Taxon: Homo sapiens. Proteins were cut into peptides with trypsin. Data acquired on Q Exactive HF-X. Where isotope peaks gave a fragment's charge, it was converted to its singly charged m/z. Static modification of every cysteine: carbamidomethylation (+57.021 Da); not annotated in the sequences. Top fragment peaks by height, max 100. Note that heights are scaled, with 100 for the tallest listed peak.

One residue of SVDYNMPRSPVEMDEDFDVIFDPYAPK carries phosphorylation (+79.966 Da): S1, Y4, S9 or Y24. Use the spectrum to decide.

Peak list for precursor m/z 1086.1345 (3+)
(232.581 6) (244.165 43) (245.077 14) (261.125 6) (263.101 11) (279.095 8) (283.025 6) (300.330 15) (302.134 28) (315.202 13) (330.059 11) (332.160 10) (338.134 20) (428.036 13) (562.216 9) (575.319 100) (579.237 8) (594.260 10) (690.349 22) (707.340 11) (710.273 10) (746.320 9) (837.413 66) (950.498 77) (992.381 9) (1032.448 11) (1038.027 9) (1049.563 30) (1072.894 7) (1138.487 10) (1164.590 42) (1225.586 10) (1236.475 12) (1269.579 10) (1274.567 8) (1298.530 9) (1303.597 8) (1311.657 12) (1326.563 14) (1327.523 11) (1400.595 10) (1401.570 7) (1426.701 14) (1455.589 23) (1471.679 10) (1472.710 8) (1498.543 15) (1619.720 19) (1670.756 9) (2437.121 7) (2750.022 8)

The ion evidence from b5 at 579.237 and b6 at 710.273 matches a modified S9 and not a modification on Y4. S9, not S1, is consistent with b3 at 302.134, b5 at 579.237 and b6 at 710.273. S9 fits y5 at 575.319, y7 at 837.413 and y8 at 950.498; the alternative, Y24, fails to. Modified at S9: SVDYNMPRS[Phospho]PVEMDEDFDVIFDPYAPK.

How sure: 99%
Annotated peaks:
y2	244.165
int. DE	245.077
int. PY	261.125
int. DF	263.101
int. DY	279.095
b3	302.134
y3	315.202
int. PYA	332.160
b5-NH3	562.216
y5	575.319
b5	579.237
y6	690.349
b6	710.273
int. PRS[Phospho]PVE	746.320
y7	837.413
y8	950.498
b9-H3PO4	1032.448
y9	1049.563
y19-H2O(2+)	1138.487
y10	1164.590
y11	1311.657
b11	1326.563
y12	1426.701
b12	1455.589
y14	1670.756